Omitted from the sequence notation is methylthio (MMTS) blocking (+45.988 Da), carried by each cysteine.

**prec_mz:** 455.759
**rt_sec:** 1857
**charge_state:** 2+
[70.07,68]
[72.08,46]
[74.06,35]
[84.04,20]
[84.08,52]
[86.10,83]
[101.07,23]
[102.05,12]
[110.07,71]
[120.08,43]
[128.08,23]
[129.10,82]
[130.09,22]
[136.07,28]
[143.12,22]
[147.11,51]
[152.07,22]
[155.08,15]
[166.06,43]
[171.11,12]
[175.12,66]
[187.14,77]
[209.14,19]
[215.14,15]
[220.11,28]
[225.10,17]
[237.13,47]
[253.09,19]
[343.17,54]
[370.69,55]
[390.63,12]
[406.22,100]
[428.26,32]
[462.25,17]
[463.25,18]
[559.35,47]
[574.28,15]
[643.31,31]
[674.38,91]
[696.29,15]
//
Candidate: VHDTAVIR
Probability: 99%
Also possible: n/a
Modifications: none
Bonds covered: 4 of 7
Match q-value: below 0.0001
Protein match: ATP-dependent RNA helicase DBP8 (DBP8, P38719)
Location: 383-390
Organism: Saccharomyces cerevisiae
Precursor neutral mass: 909.503 Da
Stretches of unproven order: T4-I7
Fragment assignments: 175.12 y1+ | 559.35 y5+ | 674.38 y6+ | 406.22 y7++ | 237.13 b2+ | 209.14 a2+ | 72.08 V immonium | 74.06 T immonium | 86.10 L/I immonium | 110.07 H immonium

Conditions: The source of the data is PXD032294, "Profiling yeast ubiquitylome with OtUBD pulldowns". The sample was obtained from Saccharomyces cerevisiae. Sample details: material: whole cell lysate, affinity pulldown eluate; medium: YPD; time: mid-exponential phase. The peptides result from digestion with trypsin. The instrument was Q Exactive.